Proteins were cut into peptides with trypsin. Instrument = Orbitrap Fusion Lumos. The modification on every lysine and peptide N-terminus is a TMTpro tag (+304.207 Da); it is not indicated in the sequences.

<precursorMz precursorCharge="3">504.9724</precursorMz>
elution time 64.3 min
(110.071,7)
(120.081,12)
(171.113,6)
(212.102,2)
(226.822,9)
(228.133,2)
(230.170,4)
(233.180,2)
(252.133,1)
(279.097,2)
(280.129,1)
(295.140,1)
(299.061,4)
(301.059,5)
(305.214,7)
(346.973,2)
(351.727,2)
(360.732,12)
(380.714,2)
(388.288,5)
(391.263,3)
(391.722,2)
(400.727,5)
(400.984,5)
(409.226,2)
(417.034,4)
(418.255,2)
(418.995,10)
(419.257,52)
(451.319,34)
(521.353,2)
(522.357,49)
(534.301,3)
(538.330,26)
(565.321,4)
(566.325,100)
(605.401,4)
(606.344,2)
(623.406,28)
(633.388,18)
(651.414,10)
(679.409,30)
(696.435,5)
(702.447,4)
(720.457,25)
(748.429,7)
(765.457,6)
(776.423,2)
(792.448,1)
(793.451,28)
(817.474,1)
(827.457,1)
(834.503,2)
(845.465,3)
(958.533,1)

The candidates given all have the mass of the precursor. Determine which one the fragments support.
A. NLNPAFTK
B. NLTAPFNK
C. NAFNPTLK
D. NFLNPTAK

D, i.e. NFLNPTAK.

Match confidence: high, 99%
Peak assignments: 120.081 -> imm(F) | 212.102 -> int(NP) | 228.133 -> int(LN) | 305.214 -> tag ion | 351.727 -> y4-H2O++ | 360.732 -> y4++ | 391.263 -> a1 | 419.257 -> b1 | 451.319 -> y1 | 522.357 -> y2 | 538.330 -> a2 | 566.325 -> b2 | 623.406 -> y3 | 651.414 -> a3 | 679.409 -> b3 | 702.447 -> y4-H2O | 720.457 -> y4 | 765.457 -> a4 | 776.423 -> b4-NH3 | 793.451 -> b4 | 817.474 -> y5-NH3 | 834.503 -> y5